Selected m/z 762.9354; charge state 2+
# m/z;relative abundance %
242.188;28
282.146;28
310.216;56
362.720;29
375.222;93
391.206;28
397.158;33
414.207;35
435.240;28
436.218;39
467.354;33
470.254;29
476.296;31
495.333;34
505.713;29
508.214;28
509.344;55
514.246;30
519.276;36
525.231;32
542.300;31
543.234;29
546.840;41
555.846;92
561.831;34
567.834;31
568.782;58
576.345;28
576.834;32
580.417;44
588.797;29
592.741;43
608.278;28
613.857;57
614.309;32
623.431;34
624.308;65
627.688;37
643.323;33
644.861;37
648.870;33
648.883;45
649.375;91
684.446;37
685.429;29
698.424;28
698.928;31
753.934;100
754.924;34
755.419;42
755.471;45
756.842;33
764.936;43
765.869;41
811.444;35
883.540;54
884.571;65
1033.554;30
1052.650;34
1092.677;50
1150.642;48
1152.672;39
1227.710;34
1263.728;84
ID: EVADQVKAPLVLKD
Match confidence: high, 98%
PTMs: none; Chemical formula: C68H117N17O22; Theoretical neutral mass: 1523.8559 Da; Error: +0.2 ppm; Share of listed intensity explained: 32%; Cleavages seen: 7 of 13; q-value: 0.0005; Neutral mass: 1523.856 Da; Order taken from the database: A3-D4, V6-K7, A8-V11, K13-D14
Identified fragments: 375.222: y3 | 755.471: y7 | 555.846: y10++ | 648.883: y12++ | 698.424: y13++ | 543.234: b5 | 1150.642: b11 | 1263.728: b12 | 1092.677: y10-H2O | 546.840: y10-H2O++ | 282.146: b3-H2O | 525.231: b5-H2O | 624.308: b6-H2O | 1033.554: b10-H2O | 753.934: parent-H2O++ | 698.928: y13++ iso1

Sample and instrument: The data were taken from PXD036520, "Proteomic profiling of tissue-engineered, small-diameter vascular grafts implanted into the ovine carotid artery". The specimen is from Ovis aries. Peptides were produced with trypsin as the protease. Spectrometer: timsTOF Pro.